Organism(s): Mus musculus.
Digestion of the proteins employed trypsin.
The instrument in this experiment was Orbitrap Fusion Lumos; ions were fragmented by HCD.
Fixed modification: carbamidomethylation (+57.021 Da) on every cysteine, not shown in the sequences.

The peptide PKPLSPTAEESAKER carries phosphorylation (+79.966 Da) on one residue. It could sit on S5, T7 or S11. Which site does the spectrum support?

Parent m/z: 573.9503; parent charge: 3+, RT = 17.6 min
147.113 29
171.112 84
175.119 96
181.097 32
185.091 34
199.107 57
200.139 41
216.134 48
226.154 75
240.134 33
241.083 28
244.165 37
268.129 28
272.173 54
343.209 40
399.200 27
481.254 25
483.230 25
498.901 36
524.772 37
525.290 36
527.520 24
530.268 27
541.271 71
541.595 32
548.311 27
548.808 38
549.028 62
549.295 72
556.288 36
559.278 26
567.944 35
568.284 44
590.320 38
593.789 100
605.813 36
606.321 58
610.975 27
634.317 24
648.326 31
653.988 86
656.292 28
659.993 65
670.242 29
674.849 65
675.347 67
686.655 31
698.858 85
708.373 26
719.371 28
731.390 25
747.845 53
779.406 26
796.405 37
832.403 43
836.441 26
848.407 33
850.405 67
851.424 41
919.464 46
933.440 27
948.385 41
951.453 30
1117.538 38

The modification sits at S5, so the peptide is PKPLS(ph)PTAEESAKER. The site that agrees with y10 2+ at 559.278 and y10 at 1117.538 is S5 and not T7. y5 at 590.320, y7 at 848.407 and y10 at 1117.538 can be matched with the modification on S5, but not with it on S11.

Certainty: very high, 99%
Peak labels:
175.119  y1
590.320  y5
719.371  y6
848.407  y7
1117.538  y10
559.278  y10 2+
747.845  y13 2+
498.901  y13 3+
541.595  y14 3+
226.154  b2
593.789  y11-H3PO4 2+
698.858  y13-H3PO4 2+
567.944  precursor-H2O 3+